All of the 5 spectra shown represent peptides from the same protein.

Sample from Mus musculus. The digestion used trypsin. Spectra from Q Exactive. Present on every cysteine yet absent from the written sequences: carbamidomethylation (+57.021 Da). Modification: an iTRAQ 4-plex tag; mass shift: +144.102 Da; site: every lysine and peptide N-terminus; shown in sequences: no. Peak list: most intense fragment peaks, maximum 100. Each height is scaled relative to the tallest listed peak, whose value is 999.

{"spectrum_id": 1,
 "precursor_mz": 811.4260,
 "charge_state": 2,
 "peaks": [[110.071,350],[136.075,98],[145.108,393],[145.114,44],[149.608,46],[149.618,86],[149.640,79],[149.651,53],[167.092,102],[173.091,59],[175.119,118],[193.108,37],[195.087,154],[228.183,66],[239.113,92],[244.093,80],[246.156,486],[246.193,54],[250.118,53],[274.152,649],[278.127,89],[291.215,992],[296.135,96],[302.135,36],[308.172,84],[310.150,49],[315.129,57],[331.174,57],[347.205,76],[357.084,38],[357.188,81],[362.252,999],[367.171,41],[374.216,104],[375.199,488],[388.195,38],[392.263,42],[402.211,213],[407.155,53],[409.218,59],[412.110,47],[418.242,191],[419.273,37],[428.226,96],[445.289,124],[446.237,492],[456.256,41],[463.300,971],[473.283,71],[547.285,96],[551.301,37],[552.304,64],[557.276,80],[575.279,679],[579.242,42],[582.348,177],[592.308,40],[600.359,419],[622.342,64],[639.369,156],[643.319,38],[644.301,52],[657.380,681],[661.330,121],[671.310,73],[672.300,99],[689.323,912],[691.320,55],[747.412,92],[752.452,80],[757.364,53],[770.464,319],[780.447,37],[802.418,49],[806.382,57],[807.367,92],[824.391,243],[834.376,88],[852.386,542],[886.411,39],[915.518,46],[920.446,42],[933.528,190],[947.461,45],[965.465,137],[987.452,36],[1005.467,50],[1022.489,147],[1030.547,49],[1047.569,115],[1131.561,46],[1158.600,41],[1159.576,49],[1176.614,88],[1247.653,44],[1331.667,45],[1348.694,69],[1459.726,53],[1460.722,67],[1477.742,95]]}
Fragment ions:
291.215 → y1
362.252 → y2
463.300 → y3
600.359 → y4
657.380 → y5
770.464 → y6
933.528 → y7
1047.569 → y8
1176.614 → y9
1247.653 → y10
1348.694 → y11
274.152 → b1
375.199 → b2
446.237 → b3
575.279 → b4
689.323 → b5
852.386 → b6
965.465 → b7
1022.489 → b8
445.289 → y3-H2O
582.348 → y4-H2O
639.369 → y5-H2O
752.452 → y6-H2O
915.518 → y7-H2O
1030.547 → y8-NH3
1158.600 → y9-H2O
1159.576 → y9-NH3
1331.667 → y11-NH3
357.188 → b2-H2O
428.226 → b3-H2O
671.310 → b5-H2O
672.300 → b5-NH3
834.376 → b6-H2O
947.461 → b7-H2O
1005.467 → b8-NH3
246.156 → a1
347.205 → a2
418.242 → a3
547.285 → a4
661.330 → a5
824.391 → a6
802.418 → precursor-H2O^2
167.092 → internal GH-CO
173.091 → internal TA
195.087 → internal GH
239.113 → internal HT
244.093 → internal EN
278.127 → internal GHT-H2O
296.135 → internal GHT
302.135 → internal TAE
308.172 → internal LGH
310.150 → internal HTA
315.129 → internal AEN
367.171 → internal GHTA
407.155 → internal ENY
409.218 → internal LGHT
110.071 → immonium H
136.075 → immonium Y
145.108 → intact tag
Call: ETAENYLGHTAK - secure

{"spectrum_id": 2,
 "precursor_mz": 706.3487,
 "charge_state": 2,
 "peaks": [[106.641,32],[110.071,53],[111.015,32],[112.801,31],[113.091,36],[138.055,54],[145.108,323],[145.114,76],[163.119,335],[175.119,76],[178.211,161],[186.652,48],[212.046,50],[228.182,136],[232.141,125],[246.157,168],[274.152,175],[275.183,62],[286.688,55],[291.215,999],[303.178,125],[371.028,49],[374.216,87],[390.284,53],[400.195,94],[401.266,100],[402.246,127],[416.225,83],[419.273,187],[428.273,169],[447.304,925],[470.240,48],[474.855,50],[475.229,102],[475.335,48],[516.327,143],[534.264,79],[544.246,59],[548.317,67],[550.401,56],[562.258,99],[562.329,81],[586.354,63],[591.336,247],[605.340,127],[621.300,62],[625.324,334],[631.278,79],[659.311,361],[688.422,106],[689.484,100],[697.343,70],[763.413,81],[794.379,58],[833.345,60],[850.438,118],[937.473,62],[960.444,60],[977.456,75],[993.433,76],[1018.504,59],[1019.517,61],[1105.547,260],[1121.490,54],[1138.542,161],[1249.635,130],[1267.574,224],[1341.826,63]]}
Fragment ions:
291.215 → y1
419.273 → y2
548.317 → y3
605.340 → y4
763.413 → y6
850.438 → y7
937.473 → y8
1138.542 → y11
274.152 → b1
475.229 → b4
562.258 → b5
993.433 → b10
1121.490 → b11
401.266 → y2-H2O
402.246 → y2-NH3
977.456 → y9-NH3
400.195 → b3-H2O
544.246 → b5-H2O
631.278 → b6-H2O
246.157 → a1
303.178 → a2
534.264 → a5
697.343 → precursor-H2O^2
145.108 → intact tag
Call: EGSGSSGTGEQK - secure

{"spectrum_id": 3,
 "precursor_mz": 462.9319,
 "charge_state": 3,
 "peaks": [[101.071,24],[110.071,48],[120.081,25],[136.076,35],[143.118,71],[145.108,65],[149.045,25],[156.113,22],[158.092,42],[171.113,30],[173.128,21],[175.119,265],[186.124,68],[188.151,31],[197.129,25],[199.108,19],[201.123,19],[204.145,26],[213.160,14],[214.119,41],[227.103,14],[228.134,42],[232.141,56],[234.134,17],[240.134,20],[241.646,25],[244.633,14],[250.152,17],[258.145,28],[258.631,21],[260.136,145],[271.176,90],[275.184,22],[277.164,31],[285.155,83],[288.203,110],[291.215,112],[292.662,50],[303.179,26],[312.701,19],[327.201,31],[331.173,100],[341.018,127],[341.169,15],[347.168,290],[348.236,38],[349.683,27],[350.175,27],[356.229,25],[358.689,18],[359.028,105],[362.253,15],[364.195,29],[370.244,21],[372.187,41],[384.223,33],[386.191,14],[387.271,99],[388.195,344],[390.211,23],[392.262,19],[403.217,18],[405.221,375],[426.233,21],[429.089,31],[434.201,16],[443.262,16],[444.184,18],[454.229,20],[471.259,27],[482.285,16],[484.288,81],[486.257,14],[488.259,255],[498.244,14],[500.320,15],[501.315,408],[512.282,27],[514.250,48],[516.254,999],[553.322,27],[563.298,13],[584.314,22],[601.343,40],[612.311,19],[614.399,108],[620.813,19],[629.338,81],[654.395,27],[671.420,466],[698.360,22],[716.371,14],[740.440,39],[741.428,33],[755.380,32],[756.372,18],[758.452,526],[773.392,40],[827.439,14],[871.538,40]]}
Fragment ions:
175.119 → y1
288.203 → y2
387.271 → y3
501.315 → y4
614.399 → y5
671.420 → y6
758.452 → y7
871.538 → y8
260.136 → b1
331.173 → b2
388.195 → b3
516.254 → b4
629.338 → b5
716.371 → b6
773.392 → b7
158.092 → y1-NH3
271.176 → y2-NH3
370.244 → y3-NH3
484.288 → y4-NH3
654.395 → y6-NH3
740.440 → y7-H2O
741.428 → y7-NH3
498.244 → b4-H2O
612.311 → b5-NH3
698.360 → b6-H2O
755.380 → b7-H2O
756.372 → b7-NH3
232.141 → a1
303.179 → a2
488.259 → a4
601.343 → a5
143.118 → internal GL-CO
171.113 → internal GL
173.128 → internal IS-CO
186.124 → internal NV-CO
201.123 → internal IS
213.160 → internal VL
214.119 → internal NV
228.134 → internal LN
240.134 → internal ISG-H2O
258.145 → internal ISG
285.155 → internal GLN
327.201 → internal LNV
372.187 → internal SGLN
384.223 → internal GLNV
101.071 → immonium Q
145.108 → intact tag
Call: DAGQISGLNVLR - secure

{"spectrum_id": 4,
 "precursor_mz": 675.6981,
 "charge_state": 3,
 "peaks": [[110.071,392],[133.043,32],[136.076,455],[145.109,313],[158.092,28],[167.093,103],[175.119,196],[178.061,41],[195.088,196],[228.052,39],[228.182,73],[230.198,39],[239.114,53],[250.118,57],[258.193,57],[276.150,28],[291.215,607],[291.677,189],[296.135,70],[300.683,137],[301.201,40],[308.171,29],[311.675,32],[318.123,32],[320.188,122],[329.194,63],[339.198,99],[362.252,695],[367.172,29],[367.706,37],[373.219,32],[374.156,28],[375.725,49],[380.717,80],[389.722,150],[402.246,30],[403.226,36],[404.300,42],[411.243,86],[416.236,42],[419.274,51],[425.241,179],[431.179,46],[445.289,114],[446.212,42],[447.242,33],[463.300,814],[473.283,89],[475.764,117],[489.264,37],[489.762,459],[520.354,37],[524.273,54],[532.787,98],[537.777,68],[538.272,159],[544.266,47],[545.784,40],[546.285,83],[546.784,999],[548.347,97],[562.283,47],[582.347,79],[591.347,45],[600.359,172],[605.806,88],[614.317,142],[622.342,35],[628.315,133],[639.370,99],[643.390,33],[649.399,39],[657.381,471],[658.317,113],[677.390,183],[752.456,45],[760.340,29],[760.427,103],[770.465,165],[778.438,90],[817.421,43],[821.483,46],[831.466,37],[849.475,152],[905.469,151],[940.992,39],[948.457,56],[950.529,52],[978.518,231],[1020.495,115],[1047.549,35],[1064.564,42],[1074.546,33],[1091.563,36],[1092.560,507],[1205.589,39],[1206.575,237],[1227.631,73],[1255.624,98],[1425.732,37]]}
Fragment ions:
291.215 → y1
362.252 → y2
463.300 → y3
600.359 → y4
300.683 → y4^2
657.381 → y5
329.194 → y5^2
770.465 → y6
276.150 → b1
548.347 → b2
677.390 → b3
339.198 → b3^2
778.438 → b4
389.722 → b4^2
849.475 → b5
425.241 → b5^2
978.518 → b6
489.762 → b6^2
1092.560 → b7
546.784 → b7^2
1255.624 → b8
628.315 → b8^2
1425.732 → b10
445.289 → y3-H2O
582.347 → y4-H2O
291.677 → y4-H2O^2
639.370 → y5-H2O
320.188 → y5-H2O^2
752.456 → y6-H2O
760.427 → b4-H2O
380.717 → b4-H2O^2
831.466 → b5-H2O
416.236 → b5-H2O^2
1074.546 → b7-H2O
537.777 → b7-H2O^2
538.272 → b7-NH3^2
520.354 → a2
649.399 → a3
821.483 → a5
950.529 → a6
1064.564 → a7
1227.631 → a8
167.093 → internal GH-CO
195.088 → internal GH
239.114 → internal HT
296.135 → internal GHT
308.171 → internal LGH
367.172 → internal GHTA
402.246 → internal KE
431.179 → internal ETAE
110.071 → immonium H
136.076 → immonium Y
145.109 → intact tag
Call: MKETAENYLGHTAK - secure

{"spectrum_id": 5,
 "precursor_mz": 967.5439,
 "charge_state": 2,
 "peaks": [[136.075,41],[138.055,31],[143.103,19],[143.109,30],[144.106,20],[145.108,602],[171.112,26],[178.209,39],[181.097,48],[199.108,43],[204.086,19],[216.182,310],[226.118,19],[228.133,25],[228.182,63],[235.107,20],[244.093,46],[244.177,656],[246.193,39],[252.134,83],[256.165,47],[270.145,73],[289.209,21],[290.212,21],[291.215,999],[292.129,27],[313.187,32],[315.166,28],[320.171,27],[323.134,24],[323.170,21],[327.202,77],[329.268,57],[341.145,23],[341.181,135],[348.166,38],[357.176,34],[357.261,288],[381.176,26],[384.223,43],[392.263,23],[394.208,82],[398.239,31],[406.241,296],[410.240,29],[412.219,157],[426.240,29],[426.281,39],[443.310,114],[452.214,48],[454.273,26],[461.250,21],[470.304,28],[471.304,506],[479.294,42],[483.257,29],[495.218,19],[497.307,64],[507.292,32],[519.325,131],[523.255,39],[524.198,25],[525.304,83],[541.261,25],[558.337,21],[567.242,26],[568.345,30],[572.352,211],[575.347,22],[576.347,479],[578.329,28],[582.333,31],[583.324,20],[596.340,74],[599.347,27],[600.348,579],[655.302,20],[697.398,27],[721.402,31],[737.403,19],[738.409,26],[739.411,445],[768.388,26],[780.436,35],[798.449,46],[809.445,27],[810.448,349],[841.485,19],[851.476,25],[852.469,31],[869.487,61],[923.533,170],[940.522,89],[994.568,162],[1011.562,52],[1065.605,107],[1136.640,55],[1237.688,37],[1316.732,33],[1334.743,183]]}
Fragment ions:
291.215 → y1
406.241 → y2
519.325 → y3
576.347 → y4
739.411 → y5
810.448 → y6
923.533 → y7
994.568 → y8
1065.605 → y9
1136.640 → y10
1237.688 → y11
1334.743 → y12
244.177 → b1
357.261 → b2
471.304 → b3
600.348 → b4
697.398 → b5
798.449 → b6
869.487 → b7
940.522 → b8
1011.562 → b9
558.337 → y4-H2O
721.402 → y5-H2O
1316.732 → y12-H2O
454.273 → b3-NH3
582.333 → b4-H2O
583.324 → b4-NH3
780.436 → b6-H2O
851.476 → b7-H2O
216.182 → a1
329.268 → a2
443.310 → a3
572.352 → a4
841.485 → a7
171.112 → internal GL
181.097 → internal PT-H2O
199.108 → internal PT
228.133 → internal IN
235.107 → internal AY
244.093 → internal NE
252.134 → internal PTA-H2O
256.165 → internal AAL
270.145 → internal PTA
292.129 → internal AYG
315.166 → internal TAAA
323.134 → internal NEP-H2O
327.202 → internal AAAL
341.145 → internal NEP
341.181 → internal PTAA
357.176 → internal INE
412.219 → internal PTAAA
525.304 → internal PTAAAL
136.075 → immonium Y
145.108 → intact tag
Call: VINEPTAAALAYGLDK - secure

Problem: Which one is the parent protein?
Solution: Stress-70 protein, mitochondrial (Hspa9, P38647).

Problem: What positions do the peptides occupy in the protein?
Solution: MKETAENYLGHTAK (174-187), ETAENYLGHTAK (176-187), DAGQISGLNVLR (207-218), VINEPTAAALAYGLDK (219-234), EGSGSSGTGEQK (660-671).

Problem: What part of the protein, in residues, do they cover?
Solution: Coverage 8% (54/679 residues).